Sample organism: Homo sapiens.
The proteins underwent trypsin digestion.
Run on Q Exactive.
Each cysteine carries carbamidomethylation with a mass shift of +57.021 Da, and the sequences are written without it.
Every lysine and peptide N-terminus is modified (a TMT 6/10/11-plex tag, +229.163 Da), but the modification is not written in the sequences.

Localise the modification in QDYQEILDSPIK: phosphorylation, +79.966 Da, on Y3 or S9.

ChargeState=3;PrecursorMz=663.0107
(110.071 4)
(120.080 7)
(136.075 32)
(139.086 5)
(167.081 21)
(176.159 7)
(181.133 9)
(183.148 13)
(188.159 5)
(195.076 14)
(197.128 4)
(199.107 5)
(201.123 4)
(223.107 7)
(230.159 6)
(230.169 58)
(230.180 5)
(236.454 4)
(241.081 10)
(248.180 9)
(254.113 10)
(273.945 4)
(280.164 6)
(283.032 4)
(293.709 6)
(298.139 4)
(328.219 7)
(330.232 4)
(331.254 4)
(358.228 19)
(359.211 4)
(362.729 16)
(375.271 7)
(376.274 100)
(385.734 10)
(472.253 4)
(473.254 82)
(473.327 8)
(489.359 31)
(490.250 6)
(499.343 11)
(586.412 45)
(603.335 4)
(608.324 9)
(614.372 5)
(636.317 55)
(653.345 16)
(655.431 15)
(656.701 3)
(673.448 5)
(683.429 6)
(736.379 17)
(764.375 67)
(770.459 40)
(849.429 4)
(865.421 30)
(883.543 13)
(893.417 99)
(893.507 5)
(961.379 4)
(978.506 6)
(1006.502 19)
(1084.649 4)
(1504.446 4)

A modification at S9 accounts for b3 at 636.317, b4 at 764.375 and b5 at 893.417, whereas one at Y3 does not. The site is S9, that is, QDYQEILDS[Phospho]PIK.

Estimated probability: 99%
Matched peaks: 376.274 y1, 893.417 b5, 473.254 b2, 764.375 b4, 230.169 intact tag, 636.317 b3, 586.412 y3, 770.459 y5-H3PO4, 136.075 imm. Y, 489.359 y2, 865.421 a5, 1006.502 b6, 358.228 b1, 736.379 y4-NH3, 655.431 y4-H3PO4, 883.543 y6-H3PO4, 385.734 y5-H3PO4^2+, 608.324 a3, 328.219 y4-H3PO4^2+, 978.506 a6, 293.709 y3^2+, 283.032 internal-DS[Phospho], 330.232 a1